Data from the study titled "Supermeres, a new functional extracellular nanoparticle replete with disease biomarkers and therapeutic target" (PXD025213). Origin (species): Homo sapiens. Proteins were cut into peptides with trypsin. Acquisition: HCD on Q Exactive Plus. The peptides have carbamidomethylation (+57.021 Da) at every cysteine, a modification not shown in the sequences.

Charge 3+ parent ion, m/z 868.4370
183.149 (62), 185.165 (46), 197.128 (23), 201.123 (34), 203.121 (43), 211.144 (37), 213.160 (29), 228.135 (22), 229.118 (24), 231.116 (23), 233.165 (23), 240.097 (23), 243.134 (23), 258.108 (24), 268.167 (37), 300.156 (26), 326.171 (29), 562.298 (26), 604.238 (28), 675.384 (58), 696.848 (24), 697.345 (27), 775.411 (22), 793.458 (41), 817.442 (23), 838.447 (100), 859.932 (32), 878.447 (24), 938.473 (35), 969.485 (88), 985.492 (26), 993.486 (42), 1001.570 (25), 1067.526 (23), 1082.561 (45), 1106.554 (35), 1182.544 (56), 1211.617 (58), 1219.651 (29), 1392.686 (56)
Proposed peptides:
* (+26)-HGLEVIYMIEPIDEYCVQQLK (prob. 50%)
* anything else (prob. 50%)
What each peak is:
| m/z | ion |
|---|---|
| 183.149 | int(PI-CO) |
| 185.165 | int(VI-CO) |
| 201.123 | int(EV-CO) |
| 211.144 | int(PI) |
| 213.160 | int(VI) |
| 228.135 | int(VQ) |
| 229.118 | int(EV) |
| 243.134 | int(LE) |
| 300.156 | int(GLE) |
| 326.171 | int(PID) |
| 562.298 | b5 |
| 675.384 | b6 |
| 696.848 | y11²⁺ |
| 697.345 | y11²⁺ iso1 |
| 775.411 | y6 |
| 838.447 | b7 |
| 938.473 | y7 |
| 969.485 | b8 |
| 1067.526 | y8 |
| 1082.561 | b9 |
| 1182.544 | y9 |
| 1211.617 | b10 |
| 1392.686 | y11 |